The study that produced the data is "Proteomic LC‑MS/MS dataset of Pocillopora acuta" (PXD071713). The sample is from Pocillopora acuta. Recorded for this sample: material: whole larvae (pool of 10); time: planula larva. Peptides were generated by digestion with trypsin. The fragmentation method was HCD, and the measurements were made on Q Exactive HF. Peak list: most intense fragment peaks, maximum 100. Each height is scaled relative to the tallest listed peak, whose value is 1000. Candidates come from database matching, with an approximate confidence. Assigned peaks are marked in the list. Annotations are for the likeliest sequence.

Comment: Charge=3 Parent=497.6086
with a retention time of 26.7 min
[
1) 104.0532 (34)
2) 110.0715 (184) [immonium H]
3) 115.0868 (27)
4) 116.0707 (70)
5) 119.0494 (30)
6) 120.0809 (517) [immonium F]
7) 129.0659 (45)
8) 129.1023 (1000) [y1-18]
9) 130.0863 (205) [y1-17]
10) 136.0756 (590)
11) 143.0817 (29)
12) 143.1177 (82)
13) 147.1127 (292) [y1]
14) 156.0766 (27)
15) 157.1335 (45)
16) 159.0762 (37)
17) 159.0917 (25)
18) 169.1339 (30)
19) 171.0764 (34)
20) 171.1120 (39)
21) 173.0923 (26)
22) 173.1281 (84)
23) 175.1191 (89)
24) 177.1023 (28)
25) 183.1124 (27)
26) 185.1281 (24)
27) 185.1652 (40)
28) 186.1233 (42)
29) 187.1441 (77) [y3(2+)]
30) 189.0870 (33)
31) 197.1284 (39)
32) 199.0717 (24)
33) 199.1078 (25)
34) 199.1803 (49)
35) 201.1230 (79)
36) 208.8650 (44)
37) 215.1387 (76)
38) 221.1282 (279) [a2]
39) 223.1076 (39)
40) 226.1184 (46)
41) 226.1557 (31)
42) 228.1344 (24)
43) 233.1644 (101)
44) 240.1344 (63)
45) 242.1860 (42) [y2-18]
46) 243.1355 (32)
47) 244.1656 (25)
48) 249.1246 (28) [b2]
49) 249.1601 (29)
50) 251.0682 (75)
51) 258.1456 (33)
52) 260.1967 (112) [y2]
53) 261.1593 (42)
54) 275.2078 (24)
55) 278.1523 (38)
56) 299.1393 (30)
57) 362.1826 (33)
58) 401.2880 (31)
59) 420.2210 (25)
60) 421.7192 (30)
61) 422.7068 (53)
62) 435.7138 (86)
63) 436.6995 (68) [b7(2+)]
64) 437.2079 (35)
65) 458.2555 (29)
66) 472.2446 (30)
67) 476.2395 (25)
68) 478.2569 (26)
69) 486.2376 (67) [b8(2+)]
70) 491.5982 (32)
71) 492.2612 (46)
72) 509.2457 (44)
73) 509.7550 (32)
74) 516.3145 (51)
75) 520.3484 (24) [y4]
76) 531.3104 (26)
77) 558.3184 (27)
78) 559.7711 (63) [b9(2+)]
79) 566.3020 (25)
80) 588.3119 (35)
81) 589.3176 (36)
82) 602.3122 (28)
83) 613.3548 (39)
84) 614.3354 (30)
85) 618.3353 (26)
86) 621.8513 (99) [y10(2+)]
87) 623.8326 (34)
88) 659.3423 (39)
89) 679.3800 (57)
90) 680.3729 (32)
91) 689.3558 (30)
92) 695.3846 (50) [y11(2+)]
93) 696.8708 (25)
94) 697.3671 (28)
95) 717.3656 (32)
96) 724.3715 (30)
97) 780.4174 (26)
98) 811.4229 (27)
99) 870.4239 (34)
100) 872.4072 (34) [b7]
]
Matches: {"TFQDRSHVFILK": "99%"}
Mods: none; Molecular formula: C69H107N19O18; Monoisotopic mass: 1489.8041 Da; Backbone bonds with an ion: 7 of 11; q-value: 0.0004; Protein match: Protein DD3-3 (pdam_00003549, A0A3M6V6G1); Position in protein: 1897-1908; Residues the ladder does not order: Q3-H7